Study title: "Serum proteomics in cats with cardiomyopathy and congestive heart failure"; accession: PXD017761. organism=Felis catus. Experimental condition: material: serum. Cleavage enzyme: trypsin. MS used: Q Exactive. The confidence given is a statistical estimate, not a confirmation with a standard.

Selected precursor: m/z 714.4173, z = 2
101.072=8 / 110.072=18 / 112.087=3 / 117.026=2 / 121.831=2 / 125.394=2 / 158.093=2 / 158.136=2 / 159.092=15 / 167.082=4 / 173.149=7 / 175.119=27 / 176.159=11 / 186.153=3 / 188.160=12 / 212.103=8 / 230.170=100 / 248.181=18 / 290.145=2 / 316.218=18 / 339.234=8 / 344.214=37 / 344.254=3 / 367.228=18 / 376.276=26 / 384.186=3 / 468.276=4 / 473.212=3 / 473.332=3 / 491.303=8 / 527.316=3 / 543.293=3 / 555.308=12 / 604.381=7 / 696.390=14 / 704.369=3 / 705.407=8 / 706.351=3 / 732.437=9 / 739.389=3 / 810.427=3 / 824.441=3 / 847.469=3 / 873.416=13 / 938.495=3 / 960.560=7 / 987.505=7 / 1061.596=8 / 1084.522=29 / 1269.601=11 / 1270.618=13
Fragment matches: 376.276 y1 | 491.303 y2 | 604.381 y3 | 732.437 y4 | 847.469 y5 | 960.560 y6 | 1061.596 y7 | 367.228 b1 | 468.276 b2 | 696.390 b4 | 824.441 b5 | 339.234 a1 | 705.407 parent-H2O²⁺ | 101.072 immonium Q | 110.072 immonium H | 230.170 tag ion
Sequence: (+229.16)-HTLN(+0.98)QIDK(+229.16) [99%]
PTMs: a TMT 6/10/11-plex tag on the N-terminus, deamidation on N4 and a TMT 6/10/11-plex tag on K8; Chemical formula: C57[13C]8H108N14[15N]2O19; Calculated mass: 1426.8186 Da; Explained intensity: 46%; Cleavages seen: 7 of 7; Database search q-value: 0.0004; Protein match: Alpha-2-HS-glycoprotein (AHSG, A0ABI7YYG7); Location: 58-65; Taxon: Felis catus; Neutral mass: 1426.820 Da; Residues whose order the peaks leave open: none